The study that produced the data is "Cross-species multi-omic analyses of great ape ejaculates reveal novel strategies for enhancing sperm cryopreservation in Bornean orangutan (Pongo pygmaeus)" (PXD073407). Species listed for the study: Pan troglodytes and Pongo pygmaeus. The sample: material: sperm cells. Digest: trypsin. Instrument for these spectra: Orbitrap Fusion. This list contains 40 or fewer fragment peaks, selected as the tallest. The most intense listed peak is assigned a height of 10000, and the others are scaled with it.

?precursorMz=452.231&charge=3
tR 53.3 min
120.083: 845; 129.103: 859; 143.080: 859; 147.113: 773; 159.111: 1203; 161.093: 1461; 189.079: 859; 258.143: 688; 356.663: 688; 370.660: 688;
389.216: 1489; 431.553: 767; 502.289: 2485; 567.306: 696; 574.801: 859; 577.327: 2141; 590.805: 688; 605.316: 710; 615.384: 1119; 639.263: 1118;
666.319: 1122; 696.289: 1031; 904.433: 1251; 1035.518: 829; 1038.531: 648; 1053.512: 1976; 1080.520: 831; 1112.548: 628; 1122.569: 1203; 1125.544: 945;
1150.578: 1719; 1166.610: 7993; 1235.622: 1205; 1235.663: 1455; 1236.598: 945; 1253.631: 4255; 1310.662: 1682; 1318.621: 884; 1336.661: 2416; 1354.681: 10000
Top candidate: TSIAIDTIINQK with a calcium ion in place of two protons (+37.947 Da); the site is not settled
Confidence in the match: probable
Marked peaks:
120.083: 845 = ?; 129.103: 859 = y1-18; 143.080: 859 = ?; 147.113: 773 = y1; 159.111: 1203 = ?; 161.093: 1461 = a2; 189.079: 859 = ?; 258.143: 688 = y2-17; 356.663: 688 = ?; 370.660: 688 = ?;
389.216: 1489 = y3; 431.553: 767 = ?; 502.289: 2485 = y4; 567.306: 696 = ?; 574.801: 859 = y10-18^2; 577.327: 2141 = ?; 590.805: 688 = ?; 605.316: 710 = ?; 615.384: 1119 = y5; 639.263: 1118 = b6;
666.319: 1122 = ?; 696.289: 1031 = ?; 904.433: 1251 = ?; 1035.518: 829 = y9-18; 1038.531: 648 = ?; 1053.512: 1976 = y9; 1080.520: 831 = b10; 1112.548: 628 = ?; 1122.569: 1203 = ?; 1125.544: 945 = ?;
1150.578: 1719 = ?; 1166.610: 7993 = y10; 1235.622: 1205 = y11-18; 1235.663: 1455 = ?; 1236.598: 945 = y11-17; 1253.631: 4255 = y11; 1310.662: 1682 = ?; 1318.621: 884 = ?; 1336.661: 2416 = ?; 1354.681: 10000 = prec